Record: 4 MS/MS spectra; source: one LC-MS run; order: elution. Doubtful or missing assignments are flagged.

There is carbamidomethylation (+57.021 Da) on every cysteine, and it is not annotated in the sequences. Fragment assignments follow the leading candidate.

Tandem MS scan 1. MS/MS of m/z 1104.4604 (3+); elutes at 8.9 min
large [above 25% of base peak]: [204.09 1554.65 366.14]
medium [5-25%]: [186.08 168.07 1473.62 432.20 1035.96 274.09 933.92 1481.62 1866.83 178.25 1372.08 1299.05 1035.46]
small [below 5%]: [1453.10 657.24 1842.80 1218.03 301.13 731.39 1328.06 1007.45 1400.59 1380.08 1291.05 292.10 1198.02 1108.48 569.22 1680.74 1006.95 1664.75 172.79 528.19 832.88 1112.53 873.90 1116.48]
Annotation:
432.20,y3
731.39,y6
301.13,b2
168.07,ox HexNAc-2H2O
186.08,ox HexNAc-H2O
204.09,ox HexNAc
366.14,ox HexHexNAc
528.19,ox Hex2HexNAc
933.92,Y1^2+
1006.95,Y1+Fuc^2+
1035.46,Y2^2+
1108.48,Y2+Fuc^2+
1116.48,Y3^2+
1866.83,Y1
1007.45,Y1+Fuc^2+ M+1
1035.96,Y2^2+ M+1
Candidates:
* HYTNSSQDVTVPCR carrying about 1648 Da of N-glycan of unsettled composition - 90%
Observed mass: 3310.359 Da

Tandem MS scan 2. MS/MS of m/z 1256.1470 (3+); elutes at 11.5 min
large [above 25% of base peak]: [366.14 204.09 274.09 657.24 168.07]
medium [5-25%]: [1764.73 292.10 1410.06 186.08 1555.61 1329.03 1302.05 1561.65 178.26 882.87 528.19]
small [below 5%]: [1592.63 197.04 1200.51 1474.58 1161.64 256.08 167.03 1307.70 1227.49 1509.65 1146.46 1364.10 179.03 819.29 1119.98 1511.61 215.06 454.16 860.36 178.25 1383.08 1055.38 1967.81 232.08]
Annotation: none made
Candidates: unknown
Observed mass: 3765.419 Da

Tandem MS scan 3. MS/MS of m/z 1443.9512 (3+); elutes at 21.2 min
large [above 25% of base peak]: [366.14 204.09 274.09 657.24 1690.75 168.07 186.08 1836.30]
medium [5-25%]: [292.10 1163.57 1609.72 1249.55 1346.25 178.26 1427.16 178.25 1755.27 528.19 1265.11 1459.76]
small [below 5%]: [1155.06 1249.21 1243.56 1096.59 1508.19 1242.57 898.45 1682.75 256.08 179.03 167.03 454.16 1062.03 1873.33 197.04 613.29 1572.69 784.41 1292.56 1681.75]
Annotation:
784.41,y7
898.45,y8
1096.59,y10
1459.76,y13
168.07,ox HexNAc-2H2O
186.08,ox HexNAc-H2O
204.09,ox HexNAc
274.09,ox NeuAc-H2O
292.10,ox NeuAc
366.14,ox HexHexNAc
528.19,ox Hex2HexNAc
657.24,ox HexHexNAcNeuAc
1062.03,Y0^2+
1163.57,Y1^2+
1265.11,Y2^2+
1427.16,Y4^2+
1508.19,Y5^2+
Candidates:
* EGYSN[+2204.7724]ISYIVVNHQGISSR selected as M+2 - 90%
Modifications: an N-glycan of composition HexNAc4Hex5NeuAc2 on N5
Chemical formula: C176H279N33O92
Calculated monoisotopic mass: 4326.8168 Da
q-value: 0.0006
Taxon: Homo sapiens
Observed mass: 4328.832 Da (M+2 peak)

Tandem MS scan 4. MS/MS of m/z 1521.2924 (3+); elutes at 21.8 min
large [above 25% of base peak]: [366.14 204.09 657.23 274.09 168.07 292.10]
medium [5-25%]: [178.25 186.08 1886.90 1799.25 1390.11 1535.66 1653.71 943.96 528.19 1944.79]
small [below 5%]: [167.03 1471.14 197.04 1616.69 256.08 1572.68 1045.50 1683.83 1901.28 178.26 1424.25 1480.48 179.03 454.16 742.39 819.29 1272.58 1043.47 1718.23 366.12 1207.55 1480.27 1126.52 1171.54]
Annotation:
742.39,y5
1043.47,y8
1171.54,y9
1272.58,y10
168.07,ox HexNAc-2H2O
186.08,ox HexNAc-H2O
204.09,ox HexNAc
274.09,ox NeuAc-H2O
292.10,ox NeuAc
366.14,ox HexHexNAc
528.19,ox Hex2HexNAc
657.23,ox HexHexNAcNeuAc
943.96,Y1^2+
1045.50,Y2^2+
1126.52,Y3^2+
1207.55,Y4^2+
1683.83,Y0
1886.90,Y1
Candidates:
* LANLTQGEDQYYLR with an N-glycan of about 2878 Da, composition not settled - 90%
Observed mass: 4560.855 Da

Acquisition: Sample species: Homo sapiens. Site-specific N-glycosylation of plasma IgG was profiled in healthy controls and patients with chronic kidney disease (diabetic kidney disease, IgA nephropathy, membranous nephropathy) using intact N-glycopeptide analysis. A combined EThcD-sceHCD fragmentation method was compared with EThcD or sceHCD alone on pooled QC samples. The protease used was trypsin. MS instrument: Orbitrap Fusion Lumos | fragmentation: HCD.